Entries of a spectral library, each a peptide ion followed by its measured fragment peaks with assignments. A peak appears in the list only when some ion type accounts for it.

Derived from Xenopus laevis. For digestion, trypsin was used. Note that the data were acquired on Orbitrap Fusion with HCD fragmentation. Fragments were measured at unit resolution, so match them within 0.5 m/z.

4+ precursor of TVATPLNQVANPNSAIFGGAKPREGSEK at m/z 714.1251
* [129.02,37.6] y1-H2O
* [147.10,16.0] y1
* [173.06,100.0] a2
* [201.06,47.5] b2
* [272.18,24.9] b3
* [373.19,23.2] b4
* [631.99,17.9] y12^2
* [687.40,24.7] y6-H2O
* [705.55,25.2] y6
* [767.52,28.8] y15^2
* [785.38,31.5] y7-NH3
* [802.23,37.8] y7
* [824.53,22.7] y16^2
* [827.71,35.3] y24^3
* [872.75,46.3] y17^2
* [898.41,22.5] b18^2
* [930.40,44.3] y8
* [965.55,60.7] y19^2
* [1014.92,23.9] y20^2
* [1115.56,10.1] y11
* [1135.97,19.4] y22^2
* [1262.65,17.1] y12
How sure: firm